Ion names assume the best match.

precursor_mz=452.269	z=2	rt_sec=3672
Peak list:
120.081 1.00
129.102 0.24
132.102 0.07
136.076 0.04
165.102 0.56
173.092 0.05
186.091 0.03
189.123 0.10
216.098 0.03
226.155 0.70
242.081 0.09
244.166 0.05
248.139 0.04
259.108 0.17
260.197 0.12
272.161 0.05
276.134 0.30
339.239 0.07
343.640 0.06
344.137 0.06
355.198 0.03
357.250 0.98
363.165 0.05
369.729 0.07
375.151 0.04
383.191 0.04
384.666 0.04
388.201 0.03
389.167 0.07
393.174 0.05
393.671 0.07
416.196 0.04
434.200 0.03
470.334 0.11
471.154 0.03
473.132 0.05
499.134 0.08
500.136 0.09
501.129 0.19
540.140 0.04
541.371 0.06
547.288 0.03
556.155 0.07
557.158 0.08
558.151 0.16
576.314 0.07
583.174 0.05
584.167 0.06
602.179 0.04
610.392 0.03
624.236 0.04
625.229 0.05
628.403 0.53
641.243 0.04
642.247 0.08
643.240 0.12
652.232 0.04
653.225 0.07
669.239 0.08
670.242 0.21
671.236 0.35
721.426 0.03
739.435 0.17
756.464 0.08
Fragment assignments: y1 +I at 132.102; y2 +K at 260.197; y3 +P at 357.250; y4 +L at 470.334; y5 +A at 541.371; y6 +S at 628.403; y7 +Q at 756.464; b2 +FQ at 276.134; b3 +S at 363.165; b4 +A at 434.200; b5 +L at 547.288; y3-H2O at 339.239; y6-H2O at 610.392; y7-NH3 at 739.435; y7-H2O 2+ at 369.729; b2-NH3 at 259.108; b4-H2O at 416.196; a2 at 248.139; internal QS at 216.098; internal PK at 226.155; internal SAL at 272.161; imm F at 120.081
Match: FQSALPKI
Reliability: very high, 99%
Alternative assignments: none in contention
Modifications: none
Formula: C43H70N10O11
Calculated monoisotopic mass: 902.5226 Da
Matched intensity: 56%
Protein's organism: Homo sapiens
Stretches of unproven order: none

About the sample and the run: Species of origin: Homo sapiens. The sample: extract: HLA-I bound peptides (immunoprecipitation). Digestion: none; peptides measured without protease treatment. Fragmentation was carried out by HCD, with Orbitrap Fusion Lumos as the instrument.